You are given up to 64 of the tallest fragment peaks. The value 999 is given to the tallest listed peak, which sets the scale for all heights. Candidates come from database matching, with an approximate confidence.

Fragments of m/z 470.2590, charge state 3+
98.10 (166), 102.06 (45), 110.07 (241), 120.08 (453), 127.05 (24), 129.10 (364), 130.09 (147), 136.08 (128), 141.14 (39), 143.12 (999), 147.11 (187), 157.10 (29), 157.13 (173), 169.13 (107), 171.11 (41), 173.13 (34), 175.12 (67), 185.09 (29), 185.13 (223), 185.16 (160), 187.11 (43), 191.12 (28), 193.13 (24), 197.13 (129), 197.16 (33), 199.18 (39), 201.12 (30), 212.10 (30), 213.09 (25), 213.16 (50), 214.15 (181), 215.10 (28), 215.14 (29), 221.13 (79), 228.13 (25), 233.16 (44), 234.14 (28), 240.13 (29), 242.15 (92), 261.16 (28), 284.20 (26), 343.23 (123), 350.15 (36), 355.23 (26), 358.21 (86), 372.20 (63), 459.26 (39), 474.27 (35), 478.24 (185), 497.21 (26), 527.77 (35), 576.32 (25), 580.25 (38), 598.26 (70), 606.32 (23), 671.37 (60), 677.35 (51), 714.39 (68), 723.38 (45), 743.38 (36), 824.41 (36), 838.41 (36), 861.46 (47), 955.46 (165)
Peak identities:
* 147.11 = y1
* 261.16 = y2
* 358.21 = y3
* 459.26 = y4
* 606.32 = y5
* 743.38 = y6
* 372.20 = y6 2+
* 955.46 = y8
* 478.24 = y8 2+
* 527.77 = y9 2+
* 171.11 = b1
* 242.15 = b2
* 355.23 = b3
* 129.10 = y1-H2O
* 130.09 = y1-NH3
* 221.13 = y4-H2O 2+
* 143.12 = a1
* 214.15 = a2
* 157.13 = int. AI-CO
* 169.13 = int. VP-CO
* 185.09 = int. PD-CO
* 185.13 = int. AI
* 185.16 = int. IV-CO
* 197.13 = int. VP
* 212.10 = int. PN
* 213.09 = int. PD
* 213.16 = int. IV
* 284.20 = int. AIV
* 350.15 = int. PDH
* 497.21 = int. PDHF
* 598.26 = int. PDHFT
* 110.07 = immonium H
* 120.08 = immonium F
Assignment: (cam)-IAIVPDHFTPNK (prob. 0.45) / (cam)-IALVPDHFTPNK (prob. 0.45)
Measured neutral mass: 1407.755 Da

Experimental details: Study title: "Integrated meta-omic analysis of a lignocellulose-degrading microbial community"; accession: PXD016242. Sample conditions: organism: SEM1b microbial consortium (Ruminiclostridium thermocellum, Coprothermobacter proteolyticus, Methanothermobacter thermautotrophicus and others); material: cells from culture; medium: spruce cellulose medium; time: 23 h. Digestion was done with trypsin. How were the spectra acquired? On Q Exactive, using HCD.